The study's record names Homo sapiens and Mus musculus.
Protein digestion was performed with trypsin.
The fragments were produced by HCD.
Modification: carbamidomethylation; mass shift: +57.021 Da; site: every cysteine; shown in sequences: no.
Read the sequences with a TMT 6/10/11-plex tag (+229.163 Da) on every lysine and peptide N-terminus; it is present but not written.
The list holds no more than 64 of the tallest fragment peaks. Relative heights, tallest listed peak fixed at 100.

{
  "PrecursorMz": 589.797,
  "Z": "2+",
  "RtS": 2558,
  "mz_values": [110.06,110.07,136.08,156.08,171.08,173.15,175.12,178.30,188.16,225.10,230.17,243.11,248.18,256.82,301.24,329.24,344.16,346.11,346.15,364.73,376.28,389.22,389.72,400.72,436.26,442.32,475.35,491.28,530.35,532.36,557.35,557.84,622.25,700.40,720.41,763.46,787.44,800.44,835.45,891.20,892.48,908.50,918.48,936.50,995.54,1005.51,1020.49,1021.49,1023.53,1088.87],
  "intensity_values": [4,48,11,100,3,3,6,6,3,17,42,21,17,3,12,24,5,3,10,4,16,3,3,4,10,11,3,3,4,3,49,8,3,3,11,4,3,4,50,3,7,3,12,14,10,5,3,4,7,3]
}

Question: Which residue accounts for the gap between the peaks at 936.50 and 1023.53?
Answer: The residue matching the gap of 87.03 is serine (S), residue mass 87.03.

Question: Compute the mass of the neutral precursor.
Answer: Neutral mass = 2 × (m/z − 1.00728) = 1177.579 Da.

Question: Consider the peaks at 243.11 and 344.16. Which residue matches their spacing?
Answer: A residue mass of 101.05, that of threonine (T), matches the observed gap of 101.05.

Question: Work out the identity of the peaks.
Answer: y1 = 156.08; b5 = 835.45; b3 = 557.35; immonium H = 110.07; tag ion = 230.17; b1 = 329.24; y2 = 243.11; y2-H2O = 225.10; b6 = 936.50; b6-H2O = 918.48; a1 = 301.24; immonium Y = 136.08; b2 = 442.32; b4 = 720.41; b7 = 1023.53; y3 = 344.16; b7-H2O = 1005.51; y5 = 622.25

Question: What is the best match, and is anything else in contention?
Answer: VLDYDTSH
Estimated probability: 99%

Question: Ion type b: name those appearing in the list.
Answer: b1, b2, b3, b4, b5, b6 and b7.

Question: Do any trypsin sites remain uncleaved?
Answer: No missed sites.

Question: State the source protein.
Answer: Disintegrin and metalloproteinase domain-containing protein 10 (ADAM10, O14672, Homo sapiens), residues 94 to 101 (shared; other genes: 1).

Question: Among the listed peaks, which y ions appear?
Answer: y1, y2, y3 and y5.